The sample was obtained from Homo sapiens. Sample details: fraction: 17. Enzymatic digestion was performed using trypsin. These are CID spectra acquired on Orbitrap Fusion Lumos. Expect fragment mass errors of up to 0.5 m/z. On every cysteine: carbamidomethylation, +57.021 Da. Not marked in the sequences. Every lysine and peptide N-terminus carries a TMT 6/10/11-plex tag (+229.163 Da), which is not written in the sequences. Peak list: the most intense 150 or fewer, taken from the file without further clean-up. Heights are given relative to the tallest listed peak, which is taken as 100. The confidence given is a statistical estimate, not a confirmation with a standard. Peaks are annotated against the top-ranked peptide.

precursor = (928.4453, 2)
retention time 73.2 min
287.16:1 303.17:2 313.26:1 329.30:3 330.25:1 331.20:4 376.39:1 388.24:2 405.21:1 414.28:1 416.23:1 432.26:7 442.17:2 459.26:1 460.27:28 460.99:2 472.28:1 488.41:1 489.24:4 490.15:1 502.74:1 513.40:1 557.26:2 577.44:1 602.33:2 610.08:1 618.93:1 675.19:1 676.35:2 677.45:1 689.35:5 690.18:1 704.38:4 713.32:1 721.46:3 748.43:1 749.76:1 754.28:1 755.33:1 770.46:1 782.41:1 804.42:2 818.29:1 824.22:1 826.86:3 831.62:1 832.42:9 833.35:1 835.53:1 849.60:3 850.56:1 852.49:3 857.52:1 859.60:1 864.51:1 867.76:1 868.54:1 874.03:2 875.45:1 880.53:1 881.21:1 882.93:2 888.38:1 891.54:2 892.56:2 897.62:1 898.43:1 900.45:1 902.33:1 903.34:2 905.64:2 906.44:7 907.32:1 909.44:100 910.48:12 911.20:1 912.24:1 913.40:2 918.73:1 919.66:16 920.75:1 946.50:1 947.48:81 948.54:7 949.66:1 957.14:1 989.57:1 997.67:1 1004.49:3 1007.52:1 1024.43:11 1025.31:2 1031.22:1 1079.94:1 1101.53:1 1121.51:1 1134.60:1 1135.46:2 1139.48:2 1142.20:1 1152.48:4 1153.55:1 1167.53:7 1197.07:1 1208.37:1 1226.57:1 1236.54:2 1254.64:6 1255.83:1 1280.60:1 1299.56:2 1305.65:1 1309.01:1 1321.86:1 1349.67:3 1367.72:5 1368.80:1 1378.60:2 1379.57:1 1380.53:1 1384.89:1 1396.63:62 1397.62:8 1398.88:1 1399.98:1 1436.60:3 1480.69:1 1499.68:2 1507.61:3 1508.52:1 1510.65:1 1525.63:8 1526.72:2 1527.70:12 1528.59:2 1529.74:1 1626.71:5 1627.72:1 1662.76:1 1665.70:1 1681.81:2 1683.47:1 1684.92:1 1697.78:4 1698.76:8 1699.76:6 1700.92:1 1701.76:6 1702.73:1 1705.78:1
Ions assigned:
329.30  y3
489.24  y4
689.35  y6
852.49  y7
909.44  y8
1024.43  y9
1152.48  y10
1299.56  y11
1396.63  y12
1525.63  y13
331.20  b1
460.27  b2
704.38  b4
832.42  b5
947.48  b6
1004.49  b7
1167.53  b8
1254.64  b9
1367.72  b10
1527.70  b11
1681.81  b13
891.54  y8-H2O
1378.60  y12-H2O
1507.61  y13-H2O
442.17  b2-H2O
1236.54  b9-H2O
1349.67  b10-H2O
432.26  a2
804.42  a5
1499.68  a11
919.66  prec-H2O²⁺
490.15  y4 iso1
690.18  y6 iso1
833.35  b5 iso1
910.48  y8 iso1
948.54  b6 iso1
1025.31  y9 iso1
1153.55  y10 iso1
1255.83  b9 iso1
1368.80  b10 iso1
1397.62  y12 iso1
1508.52  y13-H2O iso1
1526.72  y13 iso1
1528.59  b11 iso1
Potential peptides:
* TEPFQDGYSLCPGR (high, 99%)
Mods: only the fixed ones | Theoretical neutral mass: 1854.8773 Da | Mass error: -0.7 ppm | Share of listed intensity explained: 77% | Cleavages seen: 12 of 13 | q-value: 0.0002 | Species: Homo sapiens